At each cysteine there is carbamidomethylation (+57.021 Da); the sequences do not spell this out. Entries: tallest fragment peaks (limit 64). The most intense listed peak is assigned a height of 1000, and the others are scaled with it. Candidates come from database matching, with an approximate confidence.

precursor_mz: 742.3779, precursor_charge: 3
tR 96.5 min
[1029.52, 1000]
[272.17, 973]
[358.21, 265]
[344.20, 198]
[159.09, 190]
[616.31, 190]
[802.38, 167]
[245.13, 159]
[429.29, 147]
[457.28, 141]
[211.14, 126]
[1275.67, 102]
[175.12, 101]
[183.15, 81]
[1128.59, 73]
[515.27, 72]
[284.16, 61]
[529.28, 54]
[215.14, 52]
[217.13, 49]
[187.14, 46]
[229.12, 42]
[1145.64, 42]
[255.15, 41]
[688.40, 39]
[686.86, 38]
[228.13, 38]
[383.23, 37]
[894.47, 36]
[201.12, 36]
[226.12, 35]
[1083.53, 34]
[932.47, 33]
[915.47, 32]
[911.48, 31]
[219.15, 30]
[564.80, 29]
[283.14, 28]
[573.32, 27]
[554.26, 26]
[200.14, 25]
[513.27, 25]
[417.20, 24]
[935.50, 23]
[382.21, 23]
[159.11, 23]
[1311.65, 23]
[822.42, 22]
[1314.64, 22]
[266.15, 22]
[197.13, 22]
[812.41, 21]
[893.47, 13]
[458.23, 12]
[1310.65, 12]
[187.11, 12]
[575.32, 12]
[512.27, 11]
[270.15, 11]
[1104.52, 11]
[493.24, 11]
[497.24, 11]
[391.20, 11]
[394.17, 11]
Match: ITSVEGPQVGDLNLWSAADPR
Posterior probability: 0.99
PTMs: none | Backbone bonds with an ion: 12 of 20 | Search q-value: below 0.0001 | Protein: DUF1989 domain-containing protein (Pden_0573, A1AZJ1) | Location: 67-87 | Taxon: Paracoccus denitrificans | Precursor neutral mass: 2224.112 Da | Residues the ladder does not order: I1-T2, S3-Q8, G10-D11, A18-D19
Labelled peaks:
[1029.52, 1000] y9
[272.17, 973] y2
[358.21, 265] unassigned
[344.20, 198] unassigned
[159.09, 190] imm W
[616.31, 190] y6
[802.38, 167] y7
[245.13, 159] unassigned
[429.29, 147] unassigned
[457.28, 141] unassigned
[211.14, 126] unassigned
[1275.67, 102] unassigned
[175.12, 101] y1
[183.15, 81] unassigned
[1128.59, 73] unassigned
[515.27, 72] y9^2
[284.16, 61] b3-H2O
[529.28, 54] y5
[215.14, 52] b2
[217.13, 49] unassigned
[187.14, 46] a2
[229.12, 42] int VE
[1145.64, 42] unassigned
[255.15, 41] y2-NH3
[688.40, 39] unassigned
[686.86, 38] unassigned
[228.13, 38] int QV
[383.23, 37] b4-H2O
[894.47, 36] unassigned
[201.12, 36] int VE-CO
[226.12, 35] int PQ
[1083.53, 34] b11
[932.47, 33] unassigned
[915.47, 32] y8
[911.48, 31] b9
[219.15, 30] unassigned
[564.80, 29] unassigned
[283.14, 28] int GPQ
[573.32, 27] unassigned
[554.26, 26] unassigned
[200.14, 25] int QV-CO
[513.27, 25] unassigned
[417.20, 24] int TSVE
[935.50, 23] unassigned
[382.21, 23] int GPQV
[159.11, 23] int SV-CO
[1311.65, 23] unassigned
[822.42, 22] unassigned
[1314.64, 22] y12
[266.15, 22] unassigned
[197.13, 22] b2-H2O
[812.41, 21] b8
[893.47, 13] b9-H2O
[458.23, 12] y4
[1310.65, 12] b13
[187.11, 12] int SV
[575.32, 12] unassigned
[512.27, 11] b5-H2O
[270.15, 11] unassigned
[1104.52, 11] unassigned
[493.24, 11] unassigned
[497.24, 11] int PQVGD
[391.20, 11] unassigned
[394.17, 11] unassigned

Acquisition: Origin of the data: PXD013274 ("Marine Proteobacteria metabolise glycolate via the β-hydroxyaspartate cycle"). Sample: Paracoccus denitrificans PD1222. The sample: strain: PD1222; material: cells; time: mid-exponential phase; extract: SDS lysate, tryptic peptides (SP3). Cleavage enzyme: trypsin. Spectra from Q Exactive.